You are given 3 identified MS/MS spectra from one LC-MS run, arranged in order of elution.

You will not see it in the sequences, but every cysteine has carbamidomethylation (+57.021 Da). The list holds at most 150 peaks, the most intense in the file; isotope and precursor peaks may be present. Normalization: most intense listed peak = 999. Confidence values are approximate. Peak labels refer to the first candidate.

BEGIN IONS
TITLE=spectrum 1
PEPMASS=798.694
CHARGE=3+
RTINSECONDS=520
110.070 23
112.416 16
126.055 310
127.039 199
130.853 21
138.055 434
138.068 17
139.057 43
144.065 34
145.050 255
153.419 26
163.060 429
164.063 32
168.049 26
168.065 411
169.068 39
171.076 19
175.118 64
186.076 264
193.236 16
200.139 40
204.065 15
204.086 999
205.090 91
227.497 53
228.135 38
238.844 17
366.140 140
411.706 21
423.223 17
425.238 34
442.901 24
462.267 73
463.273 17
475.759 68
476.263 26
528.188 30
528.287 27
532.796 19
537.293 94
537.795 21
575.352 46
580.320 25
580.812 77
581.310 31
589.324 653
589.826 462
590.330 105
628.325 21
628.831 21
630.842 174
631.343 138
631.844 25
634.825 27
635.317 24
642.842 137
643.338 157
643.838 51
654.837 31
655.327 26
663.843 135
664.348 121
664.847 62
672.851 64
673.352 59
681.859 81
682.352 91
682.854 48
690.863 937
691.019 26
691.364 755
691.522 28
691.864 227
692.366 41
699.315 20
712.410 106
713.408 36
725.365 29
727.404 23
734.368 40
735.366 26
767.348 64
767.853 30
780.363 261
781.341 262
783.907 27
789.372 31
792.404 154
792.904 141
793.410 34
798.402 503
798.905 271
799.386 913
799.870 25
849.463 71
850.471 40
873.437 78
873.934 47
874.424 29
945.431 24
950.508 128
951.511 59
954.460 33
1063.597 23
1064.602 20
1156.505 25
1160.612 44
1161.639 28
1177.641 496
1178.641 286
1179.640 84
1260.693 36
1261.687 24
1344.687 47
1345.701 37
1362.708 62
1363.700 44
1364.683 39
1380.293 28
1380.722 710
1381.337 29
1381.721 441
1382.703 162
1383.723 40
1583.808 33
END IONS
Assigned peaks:
imm(H): 110.070
ox HexNAc fragment: 138.055
ox HexNAc fragment isotope: 139.057
ox HexNAc fragment: 144.065
ox HexNAc-2H2O: 168.065
ox HexNAc-2H2O isotope: 169.068
y1: 175.118
ox HexNAc-H2O: 186.076
a2: 200.139
ox HexNAc: 204.086
ox HexNAc isotope: 205.090
b2: 228.135
ox HexHexNAc: 366.140
y7^2: 425.238
y4: 462.267
y4 isotope: 463.273
y8^2: 475.759
y8^2 isotope: 476.263
ox Hex2HexNAc: 528.188
y5: 575.352
Y0^2: 589.324
Y0^2 isotope: 589.826
Y0^2 2nd isotope: 590.330
Y1^2: 690.863
Y1^2 isotope: 691.364
Y1^2 2nd isotope: 691.864
Y1^2 3rd isotope: 692.366
y6: 712.410
y6 isotope: 713.408
Y2^2: 792.404
Y2^2 isotope: 792.904
Y2^2 2nd isotope: 793.410
y7: 849.463
y7 isotope: 850.471
Y3^2: 873.437
Y3^2 isotope: 873.934
y8: 950.508
y8 isotope: 951.511
Y4^2: 954.460
y9: 1063.597
y9 isotope: 1064.602
Y0: 1177.641
Y0 isotope: 1178.641
Y0 2nd isotope: 1179.640
Y1: 1380.722
Y1 isotope: 1381.721
Y2: 1583.808
Putative IDs:
1. N(HexNAc2Hex5)ITHHISVTR	fairly high
Elemental formula: C96H160N20O50

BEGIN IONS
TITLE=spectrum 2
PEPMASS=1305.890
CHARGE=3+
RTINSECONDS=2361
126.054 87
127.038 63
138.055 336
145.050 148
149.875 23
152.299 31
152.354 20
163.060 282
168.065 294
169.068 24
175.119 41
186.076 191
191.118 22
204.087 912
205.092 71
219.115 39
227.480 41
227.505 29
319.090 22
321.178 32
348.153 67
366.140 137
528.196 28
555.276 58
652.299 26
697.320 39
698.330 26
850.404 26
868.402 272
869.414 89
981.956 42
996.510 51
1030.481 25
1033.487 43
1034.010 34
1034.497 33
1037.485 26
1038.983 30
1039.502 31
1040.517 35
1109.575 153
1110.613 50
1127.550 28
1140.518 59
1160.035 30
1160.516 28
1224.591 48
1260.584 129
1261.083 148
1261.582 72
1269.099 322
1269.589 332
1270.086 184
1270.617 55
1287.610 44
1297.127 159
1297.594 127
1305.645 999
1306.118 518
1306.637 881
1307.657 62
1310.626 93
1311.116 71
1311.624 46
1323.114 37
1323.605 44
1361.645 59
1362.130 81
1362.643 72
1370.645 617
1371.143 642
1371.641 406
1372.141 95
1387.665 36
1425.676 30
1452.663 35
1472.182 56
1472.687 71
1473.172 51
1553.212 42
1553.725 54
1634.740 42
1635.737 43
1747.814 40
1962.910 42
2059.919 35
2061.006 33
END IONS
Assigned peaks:
ox HexNAc fragment: 138.055
ox HexNAc-2H2O: 168.065
ox HexNAc-2H2O isotope: 169.068
ox HexNAc-H2O: 186.076
a2: 191.118
ox HexNAc: 204.087
ox HexNAc isotope: 205.092
b2: 219.115
y3: 321.178
b3: 348.153
ox HexHexNAc: 366.140
ox Hex2HexNAc: 528.196
y5: 555.276
y8-H2O: 850.404
y8: 868.402
y18^2: 981.956
y9: 996.510
y19-NH3^2: 1030.481
y19^2: 1038.983
y10: 1109.575
y21^2: 1160.035
y11: 1224.591
Y0^2: 1269.099
y12-NH3: 1370.645
y12-NH3 isotope: 1371.641
y12: 1387.665
Y2^2: 1472.182
Y2^2 isotope: 1472.687
Y3^2: 1553.212
Y3^2 isotope: 1553.725
y14: 1634.740
y14 isotope: 1635.737
y15: 1747.814
y18: 1962.910
y19-NH3: 2059.919
Putative IDs:
1. FAEIN(HexNAc2Hex6)GSALCSYDLKPSEYASSK	fairly high
Elemental formula: C163H255N29O79S

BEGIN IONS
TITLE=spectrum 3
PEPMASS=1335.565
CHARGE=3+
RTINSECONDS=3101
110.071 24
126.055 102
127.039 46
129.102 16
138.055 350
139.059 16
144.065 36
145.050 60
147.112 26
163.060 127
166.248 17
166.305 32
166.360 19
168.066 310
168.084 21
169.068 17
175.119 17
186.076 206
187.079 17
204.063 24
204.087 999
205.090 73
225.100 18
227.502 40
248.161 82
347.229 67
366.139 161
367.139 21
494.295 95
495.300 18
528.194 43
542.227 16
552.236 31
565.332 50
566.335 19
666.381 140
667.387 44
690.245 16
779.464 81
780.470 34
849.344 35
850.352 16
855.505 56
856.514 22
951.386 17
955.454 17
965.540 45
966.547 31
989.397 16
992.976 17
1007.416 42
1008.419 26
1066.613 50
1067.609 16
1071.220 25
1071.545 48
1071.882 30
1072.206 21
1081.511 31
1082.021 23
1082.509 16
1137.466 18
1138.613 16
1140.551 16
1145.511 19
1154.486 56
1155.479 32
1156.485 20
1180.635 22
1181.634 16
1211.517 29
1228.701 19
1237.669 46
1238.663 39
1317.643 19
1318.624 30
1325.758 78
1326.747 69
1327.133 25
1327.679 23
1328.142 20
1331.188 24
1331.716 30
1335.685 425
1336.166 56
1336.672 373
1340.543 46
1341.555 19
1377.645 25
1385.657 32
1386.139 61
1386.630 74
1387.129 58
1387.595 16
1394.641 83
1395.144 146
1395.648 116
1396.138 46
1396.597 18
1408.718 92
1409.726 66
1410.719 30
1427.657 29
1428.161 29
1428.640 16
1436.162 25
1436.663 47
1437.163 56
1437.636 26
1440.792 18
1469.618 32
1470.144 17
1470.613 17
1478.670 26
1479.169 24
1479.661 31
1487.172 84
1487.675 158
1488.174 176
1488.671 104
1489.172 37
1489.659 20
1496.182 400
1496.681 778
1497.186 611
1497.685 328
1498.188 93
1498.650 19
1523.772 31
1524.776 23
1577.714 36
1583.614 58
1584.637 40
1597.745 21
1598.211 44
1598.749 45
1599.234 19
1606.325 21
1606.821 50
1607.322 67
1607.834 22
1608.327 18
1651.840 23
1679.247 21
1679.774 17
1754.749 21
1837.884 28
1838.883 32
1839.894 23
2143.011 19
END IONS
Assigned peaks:
imm(H): 110.071
y1-H2O: 129.102
ox HexNAc fragment: 138.055
ox HexNAc fragment isotope: 139.059
ox HexNAc fragment: 144.065
y1: 147.112
ox HexNAc-2H2O: 168.066
ox HexNAc-2H2O isotope: 169.068
ox HexNAc-H2O: 186.076
ox HexNAc-H2O isotope: 187.079
ox HexNAc: 204.087
ox HexNAc isotope: 205.090
b2: 225.100
y2: 248.161
y3: 347.229
ox HexHexNAc: 366.139
ox HexHexNAc isotope: 367.139
y4: 494.295
y4 isotope: 495.300
ox Hex2HexNAc: 528.194
y5: 565.332
y5 isotope: 566.335
y6: 666.381
y6 isotope: 667.387
y7: 779.464
y7 isotope: 780.470
b9: 951.386
y8: 965.540
y8 isotope: 966.547
y18^2: 992.976
y9: 1066.613
y9 isotope: 1067.609
b11: 1137.466
y10: 1180.635
y10 isotope: 1181.634
y11: 1237.669
y11 isotope: 1238.663
Y0^2: 1394.641
Y0^2 isotope: 1395.144
Y0^2 2nd isotope: 1395.648
Y0^2 3rd isotope: 1396.138
y13: 1408.718
y13 isotope: 1409.726
y13 2nd isotope: 1410.719
Y1^2: 1496.182
Y1^2 isotope: 1496.681
Y1^2 2nd isotope: 1497.186
Y1^2 3rd isotope: 1497.685
y14: 1523.772
y14 isotope: 1524.776
y15: 1651.840
y17: 1837.884
y17 isotope: 1838.883
y17 2nd isotope: 1839.894
y20: 2143.011
Putative IDs:
1. HSN(HexNAc2Hex5)GSYSAFGEQDGNGNTWLTAFVTK	fairly high
Elemental formula: C168H250N36O77

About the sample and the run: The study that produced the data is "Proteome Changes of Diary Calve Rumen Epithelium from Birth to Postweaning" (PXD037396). Organism(s): Bos taurus. Rumen epithelium ground in liquid nitrogen, lysed in urea buffer, reduced, alkylated, acetone precipitated, trypsin digested and C18 desalted. Label-free nanoLC-MS/MS on a C18 column with a Q Exactive HF, data-dependent top-40 HCD. The enzyme used for digestion was trypsin. The instrument was Q Exactive HF, and the fragmentation method was HCD.